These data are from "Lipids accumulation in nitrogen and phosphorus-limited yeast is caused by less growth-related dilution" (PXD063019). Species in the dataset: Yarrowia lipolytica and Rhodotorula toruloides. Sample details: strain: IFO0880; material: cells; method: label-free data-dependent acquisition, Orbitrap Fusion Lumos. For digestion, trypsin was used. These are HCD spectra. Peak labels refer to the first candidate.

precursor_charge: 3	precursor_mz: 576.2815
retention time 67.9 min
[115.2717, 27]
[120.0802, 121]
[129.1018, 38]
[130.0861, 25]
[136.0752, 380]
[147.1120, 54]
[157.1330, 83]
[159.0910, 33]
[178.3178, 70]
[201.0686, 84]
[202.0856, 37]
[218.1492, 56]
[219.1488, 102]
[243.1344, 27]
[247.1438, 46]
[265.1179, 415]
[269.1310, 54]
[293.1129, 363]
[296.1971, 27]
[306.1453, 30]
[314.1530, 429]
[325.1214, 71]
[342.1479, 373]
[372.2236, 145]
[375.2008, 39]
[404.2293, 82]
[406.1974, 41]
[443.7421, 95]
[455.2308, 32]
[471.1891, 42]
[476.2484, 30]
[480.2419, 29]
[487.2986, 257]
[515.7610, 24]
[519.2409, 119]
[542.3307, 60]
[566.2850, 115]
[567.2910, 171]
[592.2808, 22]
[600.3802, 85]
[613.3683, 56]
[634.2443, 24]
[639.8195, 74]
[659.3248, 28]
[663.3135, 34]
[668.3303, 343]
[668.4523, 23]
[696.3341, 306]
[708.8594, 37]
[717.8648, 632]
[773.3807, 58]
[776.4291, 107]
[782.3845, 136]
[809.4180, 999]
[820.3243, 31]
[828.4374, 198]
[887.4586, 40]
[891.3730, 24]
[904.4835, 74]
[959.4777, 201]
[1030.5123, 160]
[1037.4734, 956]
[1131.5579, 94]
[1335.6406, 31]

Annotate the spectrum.
147.1120 (y1 +K) | 487.2986 (y4 +PSR) | 600.3802 (y5 +L) | 828.4374 (y6 +C[Nethylmaleimide]) | 959.4777 (y7 +M) | 480.2419 (y7^2+) | 1030.5123 (y8 +A) | 515.7610 (y8^2+) | 1131.5579 (y9 +T) | 566.2850 (y9^2+) | 639.8195 (y10^2+ +F) | 1335.6406 (y11 +G) | 668.3303 (y11^2+) | 717.8648 (y12^2+ +V) | 782.3845 (y13^2+ +E) | 293.1129 (b2 +YE) | 129.1018 (y1-H2O) | 130.0861 (y1-NH3) | 659.3248 (y11-H2O^2+) | 708.8594 (y12-H2O^2+) | 773.3807 (y13-H2O^2+) | 265.1179 (a2) | 306.1453 (int(GFT)) | 120.0802 (F immonium) | 136.0752 (Y immonium)

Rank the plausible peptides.
YEVGFTAMC[Nethylmaleimide]LPSRK
Confidence in the match: 0.99
Also possible: none found
Likely interfering peptide: IC[Nethylmaleimide]LEYWAK/2 at m/z 575.78, with 218.1492 (y2) | 342.1479 (b2) | 404.2293 (y3) | 455.2308 (b3) | 567.2910 (y4) | 696.3341 (y5) | 809.4180 (y6) | 1037.4734 (y7)